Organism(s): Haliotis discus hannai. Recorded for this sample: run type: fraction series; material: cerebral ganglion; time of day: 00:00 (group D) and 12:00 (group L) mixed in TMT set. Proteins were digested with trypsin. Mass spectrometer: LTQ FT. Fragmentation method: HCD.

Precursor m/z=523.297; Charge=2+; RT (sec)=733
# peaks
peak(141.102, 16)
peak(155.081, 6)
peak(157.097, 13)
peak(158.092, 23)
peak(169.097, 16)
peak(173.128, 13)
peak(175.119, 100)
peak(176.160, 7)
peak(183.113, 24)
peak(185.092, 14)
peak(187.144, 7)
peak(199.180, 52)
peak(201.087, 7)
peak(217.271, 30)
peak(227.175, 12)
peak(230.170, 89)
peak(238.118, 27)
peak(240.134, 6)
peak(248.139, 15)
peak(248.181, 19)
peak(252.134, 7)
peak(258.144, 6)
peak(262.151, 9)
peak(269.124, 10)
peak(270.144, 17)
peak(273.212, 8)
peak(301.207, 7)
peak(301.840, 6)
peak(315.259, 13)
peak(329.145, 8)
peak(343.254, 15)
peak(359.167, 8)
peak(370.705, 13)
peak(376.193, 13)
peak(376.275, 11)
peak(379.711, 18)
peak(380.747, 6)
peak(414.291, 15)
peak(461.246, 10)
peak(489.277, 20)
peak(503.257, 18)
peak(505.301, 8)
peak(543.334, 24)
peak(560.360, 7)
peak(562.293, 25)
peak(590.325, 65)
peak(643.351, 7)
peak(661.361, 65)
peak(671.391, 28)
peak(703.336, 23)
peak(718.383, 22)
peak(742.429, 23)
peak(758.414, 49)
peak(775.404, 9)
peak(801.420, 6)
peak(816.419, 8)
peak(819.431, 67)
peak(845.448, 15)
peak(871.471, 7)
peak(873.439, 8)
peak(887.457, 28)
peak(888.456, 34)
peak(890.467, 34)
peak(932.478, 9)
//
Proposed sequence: (+229.16)-IAEQAER [50%]; (+229.16)-LAEQAER [50%]
The sequence fits with Ile and with Leu.
Precursor neutral mass: 1044.579 Da
Peak annotations (best match): 175.119 y1 | 503.257 y4 | 252.134 y4++ | 703.336 y6 | 343.254 b1 | 414.291 b2 | 543.334 b3 | 671.391 b4 | 742.429 b5 | 871.471 b6 | 158.092 y1-NH3 | 315.259 a1 | 329.145 AEQ internal | 230.170 tag ion